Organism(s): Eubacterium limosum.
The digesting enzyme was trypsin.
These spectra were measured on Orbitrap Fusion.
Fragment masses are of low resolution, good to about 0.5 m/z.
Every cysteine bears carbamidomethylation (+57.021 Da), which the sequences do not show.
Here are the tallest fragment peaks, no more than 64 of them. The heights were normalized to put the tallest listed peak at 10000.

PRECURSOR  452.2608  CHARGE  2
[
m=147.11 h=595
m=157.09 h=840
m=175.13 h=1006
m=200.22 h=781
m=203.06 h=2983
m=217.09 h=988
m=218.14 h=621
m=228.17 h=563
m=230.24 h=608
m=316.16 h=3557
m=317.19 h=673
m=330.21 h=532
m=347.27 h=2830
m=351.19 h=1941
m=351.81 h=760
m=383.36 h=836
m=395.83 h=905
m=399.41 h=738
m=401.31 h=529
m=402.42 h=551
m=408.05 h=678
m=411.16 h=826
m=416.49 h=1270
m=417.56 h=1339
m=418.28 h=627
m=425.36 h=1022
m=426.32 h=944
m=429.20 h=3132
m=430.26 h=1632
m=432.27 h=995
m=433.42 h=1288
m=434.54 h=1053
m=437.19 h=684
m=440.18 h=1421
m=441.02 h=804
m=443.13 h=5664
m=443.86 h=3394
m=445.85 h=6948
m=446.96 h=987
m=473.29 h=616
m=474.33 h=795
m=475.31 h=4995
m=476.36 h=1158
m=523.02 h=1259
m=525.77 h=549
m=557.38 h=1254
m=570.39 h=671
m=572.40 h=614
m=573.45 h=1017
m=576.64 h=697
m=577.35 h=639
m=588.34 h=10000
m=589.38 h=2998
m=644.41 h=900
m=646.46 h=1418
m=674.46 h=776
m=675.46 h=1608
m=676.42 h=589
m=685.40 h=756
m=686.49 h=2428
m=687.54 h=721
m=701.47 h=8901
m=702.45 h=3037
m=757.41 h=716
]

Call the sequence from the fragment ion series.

Precursor m/z = 452.2608, charge = 2+, neutral mass = 902.507 Da.

Starting from water plus a proton (19.018), the y series reads from the C-terminus:
y1 147.11: +128.09 = K/Q
y3 347.27: +200.16 = a gap that could be A + E, or L/I + S, or T + V
y4 475.31: +128.04 = K/Q
y5 588.34: +113.03 = L/I
y6 701.47: +113.13 = L/I
Delta (MH+ - last y): 202.04 = a gap that could be A + M, or D + S, or T + T

Beginning at a proton (1.007), read the b ions from the N-terminus:
b2 203.06: +202.05 = a gap that could be A + M, or D + S, or T + T
b3 316.16: +113.10 = L/I
b4 429.20: +113.04 = L/I
b5 557.38: +128.18 = K/Q
b6 644.41: +87.03 = S
b7 757.41: +113.00 = L/I
Mass difference, last b ion to MH+ minus H2O: 128.09 = K/Q

The steps fix [gap 202.05]LL(K/Q)SL(K/Q), where a mass stands for residues that they leave open. Any L could be I.

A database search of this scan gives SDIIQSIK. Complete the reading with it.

SD weighs 202.059, for the gap of 202.05.
Whole peptide: calculated 902.507 Da, measured 902.507.

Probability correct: 0.99
Marked peaks: 588.34 [y5] | 701.47 [y6] | 443.13 [p-H2O++] | 475.31 [y4] | 316.16 [b3] | 429.20 [b4] | 702.45 [y6 isotope] | 589.38 [y5 isotope] | 203.06 [b2] | 347.27 [y3] | 557.38 [b5] | 476.36 [y4 isotope] | 175.13 [a2] | 644.41 [b6] | 411.16 [b4-H2O] | 757.41 [b7] | 570.39 [y5-H2O] | 147.11 [y1] | 330.21 [y3-NH3]